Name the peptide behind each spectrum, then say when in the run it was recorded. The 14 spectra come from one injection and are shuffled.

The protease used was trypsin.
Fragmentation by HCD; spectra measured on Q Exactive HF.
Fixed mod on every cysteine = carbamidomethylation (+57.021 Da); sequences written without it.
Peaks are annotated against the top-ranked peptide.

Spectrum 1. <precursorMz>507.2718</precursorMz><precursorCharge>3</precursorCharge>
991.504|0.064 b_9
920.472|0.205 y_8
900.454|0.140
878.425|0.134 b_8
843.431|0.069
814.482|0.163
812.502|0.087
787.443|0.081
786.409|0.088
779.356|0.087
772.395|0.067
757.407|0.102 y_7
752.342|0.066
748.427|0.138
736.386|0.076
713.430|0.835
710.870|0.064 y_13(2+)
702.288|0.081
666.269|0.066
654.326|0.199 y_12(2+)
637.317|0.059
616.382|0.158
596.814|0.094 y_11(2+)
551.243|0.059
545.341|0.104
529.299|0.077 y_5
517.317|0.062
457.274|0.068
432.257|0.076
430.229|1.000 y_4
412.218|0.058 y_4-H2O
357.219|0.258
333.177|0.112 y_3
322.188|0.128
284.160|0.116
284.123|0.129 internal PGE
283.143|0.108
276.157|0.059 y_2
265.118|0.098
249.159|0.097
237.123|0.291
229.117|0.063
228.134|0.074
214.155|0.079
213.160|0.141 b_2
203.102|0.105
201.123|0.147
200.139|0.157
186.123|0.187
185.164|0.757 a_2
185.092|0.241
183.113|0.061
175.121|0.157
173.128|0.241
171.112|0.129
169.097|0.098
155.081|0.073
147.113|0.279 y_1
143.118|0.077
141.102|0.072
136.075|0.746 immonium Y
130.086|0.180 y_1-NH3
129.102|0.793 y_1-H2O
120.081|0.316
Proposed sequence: VIDSGKYDLVPGEK, probability 0.99
RT (min): 29.9

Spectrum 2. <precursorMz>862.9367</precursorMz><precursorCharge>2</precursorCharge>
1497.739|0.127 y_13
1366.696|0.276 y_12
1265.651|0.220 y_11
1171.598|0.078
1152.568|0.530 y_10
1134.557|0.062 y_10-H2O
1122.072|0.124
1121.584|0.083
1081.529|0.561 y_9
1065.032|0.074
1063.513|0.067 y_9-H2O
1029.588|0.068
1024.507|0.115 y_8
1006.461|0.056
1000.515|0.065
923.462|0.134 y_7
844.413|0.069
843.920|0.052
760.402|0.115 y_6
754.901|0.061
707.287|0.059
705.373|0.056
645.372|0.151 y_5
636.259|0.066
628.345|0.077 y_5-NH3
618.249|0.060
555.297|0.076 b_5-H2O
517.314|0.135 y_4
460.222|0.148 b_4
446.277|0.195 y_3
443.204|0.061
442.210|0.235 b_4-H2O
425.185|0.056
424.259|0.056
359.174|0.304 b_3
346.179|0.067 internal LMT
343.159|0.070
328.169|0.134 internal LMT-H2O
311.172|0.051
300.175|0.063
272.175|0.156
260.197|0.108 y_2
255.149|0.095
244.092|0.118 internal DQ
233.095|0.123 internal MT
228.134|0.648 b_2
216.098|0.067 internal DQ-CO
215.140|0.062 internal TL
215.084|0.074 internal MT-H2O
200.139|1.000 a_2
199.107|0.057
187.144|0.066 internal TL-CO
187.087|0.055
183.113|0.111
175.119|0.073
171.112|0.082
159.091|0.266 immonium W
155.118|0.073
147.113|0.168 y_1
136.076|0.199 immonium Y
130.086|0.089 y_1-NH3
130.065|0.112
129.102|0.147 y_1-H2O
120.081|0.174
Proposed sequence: NLMTLAGTYDQAWLK, probability 0.99
RT (min): 45.9

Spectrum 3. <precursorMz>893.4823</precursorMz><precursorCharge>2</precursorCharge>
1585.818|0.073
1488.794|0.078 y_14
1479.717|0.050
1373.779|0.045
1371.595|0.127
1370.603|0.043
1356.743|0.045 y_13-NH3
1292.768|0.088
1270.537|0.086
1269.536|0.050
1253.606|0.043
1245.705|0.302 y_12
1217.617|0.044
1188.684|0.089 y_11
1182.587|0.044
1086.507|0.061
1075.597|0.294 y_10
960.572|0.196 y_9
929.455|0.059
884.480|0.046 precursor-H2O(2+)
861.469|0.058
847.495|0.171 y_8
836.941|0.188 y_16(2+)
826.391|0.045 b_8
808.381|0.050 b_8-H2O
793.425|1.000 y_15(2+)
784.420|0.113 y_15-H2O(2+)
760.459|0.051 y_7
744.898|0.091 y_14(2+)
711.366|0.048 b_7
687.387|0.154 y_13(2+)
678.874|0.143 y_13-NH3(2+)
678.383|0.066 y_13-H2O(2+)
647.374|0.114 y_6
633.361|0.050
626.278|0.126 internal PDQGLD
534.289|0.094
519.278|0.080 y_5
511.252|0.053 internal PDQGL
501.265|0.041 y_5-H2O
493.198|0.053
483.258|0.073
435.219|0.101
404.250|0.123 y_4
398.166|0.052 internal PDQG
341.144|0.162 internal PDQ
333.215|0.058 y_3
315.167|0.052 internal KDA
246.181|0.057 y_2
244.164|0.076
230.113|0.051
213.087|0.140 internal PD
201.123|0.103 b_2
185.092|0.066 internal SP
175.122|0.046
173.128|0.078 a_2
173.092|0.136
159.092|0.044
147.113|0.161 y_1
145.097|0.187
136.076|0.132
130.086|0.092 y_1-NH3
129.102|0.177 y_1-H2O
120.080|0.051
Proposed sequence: LSPDQGLDLSIKDASVK, probability 0.99
RT (min): 35.4

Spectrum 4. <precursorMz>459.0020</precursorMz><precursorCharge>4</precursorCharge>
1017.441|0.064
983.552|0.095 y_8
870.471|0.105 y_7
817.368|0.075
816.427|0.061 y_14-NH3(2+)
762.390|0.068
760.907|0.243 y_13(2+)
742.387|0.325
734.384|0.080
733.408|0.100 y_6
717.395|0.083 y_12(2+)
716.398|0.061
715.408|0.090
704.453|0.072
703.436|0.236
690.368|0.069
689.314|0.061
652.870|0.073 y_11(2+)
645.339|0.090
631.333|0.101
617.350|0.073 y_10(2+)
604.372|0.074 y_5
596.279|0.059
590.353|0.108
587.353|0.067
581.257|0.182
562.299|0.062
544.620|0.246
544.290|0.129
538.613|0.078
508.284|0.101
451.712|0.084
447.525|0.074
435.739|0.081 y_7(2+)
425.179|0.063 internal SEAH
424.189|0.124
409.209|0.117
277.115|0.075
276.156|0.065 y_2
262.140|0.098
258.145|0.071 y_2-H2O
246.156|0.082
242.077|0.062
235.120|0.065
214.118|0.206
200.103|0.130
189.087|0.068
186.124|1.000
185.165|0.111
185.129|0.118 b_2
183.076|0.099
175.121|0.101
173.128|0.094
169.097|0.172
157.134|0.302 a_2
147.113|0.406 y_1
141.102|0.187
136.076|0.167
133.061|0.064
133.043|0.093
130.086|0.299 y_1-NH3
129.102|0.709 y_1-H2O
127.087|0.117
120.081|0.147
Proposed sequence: LAQSEAHIIHESLKEK, probability 0.99
RT (min): 21.5

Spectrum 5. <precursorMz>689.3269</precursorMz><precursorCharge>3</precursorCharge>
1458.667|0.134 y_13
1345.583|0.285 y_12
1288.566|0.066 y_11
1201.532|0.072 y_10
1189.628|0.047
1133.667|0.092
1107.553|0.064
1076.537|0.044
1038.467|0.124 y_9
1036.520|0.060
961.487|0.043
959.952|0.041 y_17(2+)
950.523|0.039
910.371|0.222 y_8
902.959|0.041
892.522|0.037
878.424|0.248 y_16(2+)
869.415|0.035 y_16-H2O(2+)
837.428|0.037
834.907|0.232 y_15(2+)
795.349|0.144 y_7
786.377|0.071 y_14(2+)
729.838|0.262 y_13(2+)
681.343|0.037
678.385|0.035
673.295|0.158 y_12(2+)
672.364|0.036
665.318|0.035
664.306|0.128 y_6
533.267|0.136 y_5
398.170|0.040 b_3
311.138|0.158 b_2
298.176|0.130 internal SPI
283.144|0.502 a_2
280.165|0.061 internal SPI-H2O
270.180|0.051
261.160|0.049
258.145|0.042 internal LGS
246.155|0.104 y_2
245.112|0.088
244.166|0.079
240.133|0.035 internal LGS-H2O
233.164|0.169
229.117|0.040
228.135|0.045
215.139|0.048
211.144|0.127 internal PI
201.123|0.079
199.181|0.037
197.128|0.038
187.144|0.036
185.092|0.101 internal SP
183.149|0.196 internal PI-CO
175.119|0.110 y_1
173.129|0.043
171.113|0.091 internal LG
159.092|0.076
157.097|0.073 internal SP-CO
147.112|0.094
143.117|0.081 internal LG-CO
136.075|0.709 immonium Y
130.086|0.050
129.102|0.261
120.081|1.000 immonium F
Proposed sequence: FYSPILGSYKDMMGTEAR, probability 0.99
RT (min): 41.5

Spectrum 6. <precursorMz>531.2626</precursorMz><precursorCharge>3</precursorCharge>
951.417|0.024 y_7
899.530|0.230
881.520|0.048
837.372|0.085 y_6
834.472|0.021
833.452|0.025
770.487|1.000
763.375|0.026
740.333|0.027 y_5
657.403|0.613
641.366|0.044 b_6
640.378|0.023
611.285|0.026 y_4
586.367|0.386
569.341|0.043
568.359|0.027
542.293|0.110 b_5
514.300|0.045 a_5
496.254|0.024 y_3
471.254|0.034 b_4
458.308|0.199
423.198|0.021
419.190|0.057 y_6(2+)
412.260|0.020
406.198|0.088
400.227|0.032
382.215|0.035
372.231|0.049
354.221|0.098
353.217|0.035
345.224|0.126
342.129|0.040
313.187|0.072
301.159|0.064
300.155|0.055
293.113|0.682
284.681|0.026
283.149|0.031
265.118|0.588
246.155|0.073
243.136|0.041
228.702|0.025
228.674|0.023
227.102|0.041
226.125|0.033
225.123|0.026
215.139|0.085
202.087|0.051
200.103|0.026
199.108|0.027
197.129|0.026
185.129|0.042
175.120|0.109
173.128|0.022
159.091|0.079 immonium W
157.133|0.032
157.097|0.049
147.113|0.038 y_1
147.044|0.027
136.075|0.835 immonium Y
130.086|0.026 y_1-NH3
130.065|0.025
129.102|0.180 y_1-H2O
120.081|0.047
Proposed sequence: KNDIAVNPEDYWK, probability 0.99
RT (min): 35.4

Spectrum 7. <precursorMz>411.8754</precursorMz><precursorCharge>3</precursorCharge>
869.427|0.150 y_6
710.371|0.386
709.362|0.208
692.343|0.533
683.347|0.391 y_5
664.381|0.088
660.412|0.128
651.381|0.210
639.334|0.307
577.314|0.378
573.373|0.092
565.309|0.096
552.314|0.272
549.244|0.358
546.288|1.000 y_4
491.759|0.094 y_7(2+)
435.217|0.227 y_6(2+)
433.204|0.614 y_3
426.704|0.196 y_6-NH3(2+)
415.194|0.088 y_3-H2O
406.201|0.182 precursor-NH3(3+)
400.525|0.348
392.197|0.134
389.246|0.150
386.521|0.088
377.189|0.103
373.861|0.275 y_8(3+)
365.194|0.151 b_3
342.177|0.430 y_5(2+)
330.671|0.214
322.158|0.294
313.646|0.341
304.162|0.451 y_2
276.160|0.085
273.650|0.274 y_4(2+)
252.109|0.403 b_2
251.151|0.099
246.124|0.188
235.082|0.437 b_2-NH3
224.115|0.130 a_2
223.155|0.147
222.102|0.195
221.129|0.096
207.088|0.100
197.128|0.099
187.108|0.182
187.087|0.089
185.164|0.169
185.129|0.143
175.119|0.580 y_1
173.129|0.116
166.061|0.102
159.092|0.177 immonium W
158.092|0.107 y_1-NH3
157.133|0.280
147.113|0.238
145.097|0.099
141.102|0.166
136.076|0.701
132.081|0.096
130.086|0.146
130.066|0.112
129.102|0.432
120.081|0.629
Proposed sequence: NHIWHLEER, probability 0.99
RT (min): 22.2

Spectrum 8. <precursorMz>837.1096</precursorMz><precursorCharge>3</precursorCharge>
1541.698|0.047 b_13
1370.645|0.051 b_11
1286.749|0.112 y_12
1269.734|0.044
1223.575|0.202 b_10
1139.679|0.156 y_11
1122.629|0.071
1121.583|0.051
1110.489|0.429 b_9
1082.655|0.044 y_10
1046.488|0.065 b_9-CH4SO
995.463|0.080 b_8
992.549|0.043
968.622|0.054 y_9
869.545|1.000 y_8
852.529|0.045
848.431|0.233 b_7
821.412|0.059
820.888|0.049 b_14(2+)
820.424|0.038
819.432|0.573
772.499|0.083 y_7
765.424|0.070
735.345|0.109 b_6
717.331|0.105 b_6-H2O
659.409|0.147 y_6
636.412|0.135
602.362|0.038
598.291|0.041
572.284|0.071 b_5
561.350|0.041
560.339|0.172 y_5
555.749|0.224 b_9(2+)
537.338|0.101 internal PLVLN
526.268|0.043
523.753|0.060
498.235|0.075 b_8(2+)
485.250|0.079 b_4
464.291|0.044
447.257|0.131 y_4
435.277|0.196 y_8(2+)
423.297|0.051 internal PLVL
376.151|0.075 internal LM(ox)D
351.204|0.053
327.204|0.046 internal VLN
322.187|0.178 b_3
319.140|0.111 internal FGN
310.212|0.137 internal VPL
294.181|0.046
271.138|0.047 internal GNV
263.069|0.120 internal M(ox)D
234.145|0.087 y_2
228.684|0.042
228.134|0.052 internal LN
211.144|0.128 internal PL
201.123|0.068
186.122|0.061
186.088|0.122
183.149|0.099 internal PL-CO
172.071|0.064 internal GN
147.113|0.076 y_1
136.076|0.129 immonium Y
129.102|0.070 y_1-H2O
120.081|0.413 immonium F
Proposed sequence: ALHYSYLM(ox)DLFGNVPLVLNVSK, probability 0.99
RT (min): 48.1

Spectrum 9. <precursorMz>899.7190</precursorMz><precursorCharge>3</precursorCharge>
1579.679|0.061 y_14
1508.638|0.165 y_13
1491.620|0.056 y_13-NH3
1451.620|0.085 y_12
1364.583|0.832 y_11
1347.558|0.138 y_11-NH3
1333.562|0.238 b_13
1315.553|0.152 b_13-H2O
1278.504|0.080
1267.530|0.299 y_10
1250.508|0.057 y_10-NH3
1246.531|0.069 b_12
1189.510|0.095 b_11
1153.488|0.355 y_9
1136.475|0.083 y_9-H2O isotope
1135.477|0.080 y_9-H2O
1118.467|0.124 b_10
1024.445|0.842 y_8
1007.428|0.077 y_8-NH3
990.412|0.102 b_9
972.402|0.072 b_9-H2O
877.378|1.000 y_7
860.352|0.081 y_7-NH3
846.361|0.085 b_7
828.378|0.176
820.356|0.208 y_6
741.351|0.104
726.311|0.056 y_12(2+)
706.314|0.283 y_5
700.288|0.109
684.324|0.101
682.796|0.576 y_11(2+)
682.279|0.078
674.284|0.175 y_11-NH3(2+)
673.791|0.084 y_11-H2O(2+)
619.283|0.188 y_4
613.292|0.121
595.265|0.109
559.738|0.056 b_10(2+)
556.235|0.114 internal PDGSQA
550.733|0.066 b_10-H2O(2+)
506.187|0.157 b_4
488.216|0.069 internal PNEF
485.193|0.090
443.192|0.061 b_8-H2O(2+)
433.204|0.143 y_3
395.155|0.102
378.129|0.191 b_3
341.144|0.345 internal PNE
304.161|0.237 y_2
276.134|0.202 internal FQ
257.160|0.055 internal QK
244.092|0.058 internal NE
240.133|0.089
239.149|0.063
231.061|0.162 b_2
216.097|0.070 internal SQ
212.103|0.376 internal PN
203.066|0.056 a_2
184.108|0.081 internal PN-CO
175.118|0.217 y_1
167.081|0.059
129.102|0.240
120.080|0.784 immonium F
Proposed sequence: DDFQKPDGSQAGSPNEFGNSWEER, probability 0.99
RT (min): 32.8

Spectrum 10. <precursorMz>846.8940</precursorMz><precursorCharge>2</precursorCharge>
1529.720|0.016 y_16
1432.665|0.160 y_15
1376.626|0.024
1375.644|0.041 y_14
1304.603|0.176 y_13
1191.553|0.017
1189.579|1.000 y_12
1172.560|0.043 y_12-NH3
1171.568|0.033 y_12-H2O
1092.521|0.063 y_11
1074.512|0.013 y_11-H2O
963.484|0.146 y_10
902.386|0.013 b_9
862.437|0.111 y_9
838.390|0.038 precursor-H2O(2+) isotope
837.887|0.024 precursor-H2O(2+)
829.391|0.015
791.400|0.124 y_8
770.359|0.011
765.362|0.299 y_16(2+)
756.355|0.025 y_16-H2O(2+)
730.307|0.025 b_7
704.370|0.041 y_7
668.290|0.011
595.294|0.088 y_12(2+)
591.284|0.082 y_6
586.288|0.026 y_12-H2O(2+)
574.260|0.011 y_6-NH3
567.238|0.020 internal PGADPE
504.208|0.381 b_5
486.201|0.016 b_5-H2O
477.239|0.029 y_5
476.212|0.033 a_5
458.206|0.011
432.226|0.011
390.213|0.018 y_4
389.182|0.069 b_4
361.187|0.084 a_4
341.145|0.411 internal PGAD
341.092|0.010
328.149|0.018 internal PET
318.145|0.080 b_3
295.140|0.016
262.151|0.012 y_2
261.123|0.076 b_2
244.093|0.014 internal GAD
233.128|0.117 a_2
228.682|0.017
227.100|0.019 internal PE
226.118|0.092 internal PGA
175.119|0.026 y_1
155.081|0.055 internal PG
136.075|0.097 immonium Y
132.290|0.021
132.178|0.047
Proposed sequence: YPGADPETASINSGASR, probability 0.99
RT (min): 23.8

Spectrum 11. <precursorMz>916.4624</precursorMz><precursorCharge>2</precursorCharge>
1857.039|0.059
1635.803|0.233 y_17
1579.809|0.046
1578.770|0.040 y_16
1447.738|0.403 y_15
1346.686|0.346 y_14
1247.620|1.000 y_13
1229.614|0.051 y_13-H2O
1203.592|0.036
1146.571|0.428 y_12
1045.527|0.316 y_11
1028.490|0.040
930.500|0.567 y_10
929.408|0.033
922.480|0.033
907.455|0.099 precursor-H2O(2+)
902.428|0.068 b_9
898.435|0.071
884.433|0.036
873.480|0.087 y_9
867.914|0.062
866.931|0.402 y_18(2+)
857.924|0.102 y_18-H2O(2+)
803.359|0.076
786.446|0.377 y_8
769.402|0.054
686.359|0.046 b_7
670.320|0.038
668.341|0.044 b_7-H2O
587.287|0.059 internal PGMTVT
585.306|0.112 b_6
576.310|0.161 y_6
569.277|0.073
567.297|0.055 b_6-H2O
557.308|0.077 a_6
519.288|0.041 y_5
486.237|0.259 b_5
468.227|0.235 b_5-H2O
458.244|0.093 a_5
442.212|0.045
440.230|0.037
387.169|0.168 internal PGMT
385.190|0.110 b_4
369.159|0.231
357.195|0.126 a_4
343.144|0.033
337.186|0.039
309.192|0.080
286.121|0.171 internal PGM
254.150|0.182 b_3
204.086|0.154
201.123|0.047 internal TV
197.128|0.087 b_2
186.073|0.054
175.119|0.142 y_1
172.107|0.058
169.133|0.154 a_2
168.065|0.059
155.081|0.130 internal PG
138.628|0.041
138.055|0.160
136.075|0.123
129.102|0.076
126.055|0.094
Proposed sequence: VPGMTVTTDGSPIGSGTVR, probability 0.99
RT (min): 33.6

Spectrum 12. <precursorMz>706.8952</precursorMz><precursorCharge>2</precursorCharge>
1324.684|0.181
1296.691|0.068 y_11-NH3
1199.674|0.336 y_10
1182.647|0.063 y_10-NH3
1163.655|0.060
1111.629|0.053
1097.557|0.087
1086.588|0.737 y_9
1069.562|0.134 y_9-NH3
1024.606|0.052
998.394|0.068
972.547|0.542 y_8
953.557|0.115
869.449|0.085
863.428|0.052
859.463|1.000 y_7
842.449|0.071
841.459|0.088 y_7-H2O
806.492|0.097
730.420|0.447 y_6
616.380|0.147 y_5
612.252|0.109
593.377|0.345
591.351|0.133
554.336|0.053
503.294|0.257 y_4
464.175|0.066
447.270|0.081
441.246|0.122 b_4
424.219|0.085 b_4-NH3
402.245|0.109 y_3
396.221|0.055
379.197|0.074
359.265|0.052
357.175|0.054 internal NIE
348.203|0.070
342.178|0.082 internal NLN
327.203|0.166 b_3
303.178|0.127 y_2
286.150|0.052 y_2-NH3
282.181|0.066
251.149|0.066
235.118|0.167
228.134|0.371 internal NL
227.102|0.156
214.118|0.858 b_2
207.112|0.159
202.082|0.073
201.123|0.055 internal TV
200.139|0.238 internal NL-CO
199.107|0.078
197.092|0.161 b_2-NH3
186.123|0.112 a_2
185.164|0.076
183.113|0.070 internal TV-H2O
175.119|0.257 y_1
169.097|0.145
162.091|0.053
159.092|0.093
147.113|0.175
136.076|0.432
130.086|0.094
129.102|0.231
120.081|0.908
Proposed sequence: VNLNIENLTVQR, probability 0.99
RT (min): 37.9

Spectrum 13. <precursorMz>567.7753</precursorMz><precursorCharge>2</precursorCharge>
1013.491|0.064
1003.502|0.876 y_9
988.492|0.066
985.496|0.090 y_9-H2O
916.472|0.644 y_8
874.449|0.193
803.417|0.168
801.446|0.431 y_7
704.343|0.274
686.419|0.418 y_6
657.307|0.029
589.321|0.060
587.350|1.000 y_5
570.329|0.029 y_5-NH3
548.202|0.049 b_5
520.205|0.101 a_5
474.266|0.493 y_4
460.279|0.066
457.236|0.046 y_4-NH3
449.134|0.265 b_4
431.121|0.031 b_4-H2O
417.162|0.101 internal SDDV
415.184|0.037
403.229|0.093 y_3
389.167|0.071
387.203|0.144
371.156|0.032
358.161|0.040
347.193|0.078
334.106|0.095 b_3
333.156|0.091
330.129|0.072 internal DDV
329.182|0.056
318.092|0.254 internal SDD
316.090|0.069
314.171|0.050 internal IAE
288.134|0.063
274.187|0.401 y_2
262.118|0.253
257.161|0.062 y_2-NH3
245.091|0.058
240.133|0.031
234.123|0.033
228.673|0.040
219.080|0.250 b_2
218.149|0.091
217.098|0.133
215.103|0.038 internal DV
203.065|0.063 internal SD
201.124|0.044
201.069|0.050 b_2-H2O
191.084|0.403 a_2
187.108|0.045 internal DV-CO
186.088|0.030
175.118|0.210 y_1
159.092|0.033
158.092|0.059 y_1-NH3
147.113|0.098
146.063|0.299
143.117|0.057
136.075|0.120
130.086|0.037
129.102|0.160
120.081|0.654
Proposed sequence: MSDDVIAEVR, probability 0.99
RT (min): 31.8

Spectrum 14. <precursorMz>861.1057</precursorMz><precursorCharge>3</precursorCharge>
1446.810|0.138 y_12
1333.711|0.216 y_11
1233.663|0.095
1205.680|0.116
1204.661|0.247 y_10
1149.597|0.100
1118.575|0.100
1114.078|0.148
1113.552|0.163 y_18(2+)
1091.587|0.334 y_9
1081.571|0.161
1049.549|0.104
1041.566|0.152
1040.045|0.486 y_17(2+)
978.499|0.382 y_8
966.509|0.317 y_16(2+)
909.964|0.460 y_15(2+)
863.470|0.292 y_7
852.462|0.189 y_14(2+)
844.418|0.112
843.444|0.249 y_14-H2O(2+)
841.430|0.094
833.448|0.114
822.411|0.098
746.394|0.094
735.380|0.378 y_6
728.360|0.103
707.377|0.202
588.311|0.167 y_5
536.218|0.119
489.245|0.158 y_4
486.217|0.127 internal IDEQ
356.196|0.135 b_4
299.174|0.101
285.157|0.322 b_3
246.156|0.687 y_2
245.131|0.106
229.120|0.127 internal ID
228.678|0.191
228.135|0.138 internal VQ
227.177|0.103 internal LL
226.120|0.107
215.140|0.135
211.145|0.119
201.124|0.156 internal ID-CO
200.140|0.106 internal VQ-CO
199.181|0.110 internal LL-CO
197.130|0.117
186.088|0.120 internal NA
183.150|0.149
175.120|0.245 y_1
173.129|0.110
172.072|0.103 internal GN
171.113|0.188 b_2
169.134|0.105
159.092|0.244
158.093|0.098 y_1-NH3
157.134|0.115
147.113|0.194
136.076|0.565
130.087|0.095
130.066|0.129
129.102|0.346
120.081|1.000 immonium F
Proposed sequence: LGNAM(ox)FIDEQLELLDKFVQDAR, probability 0.99
RT (min): 49.3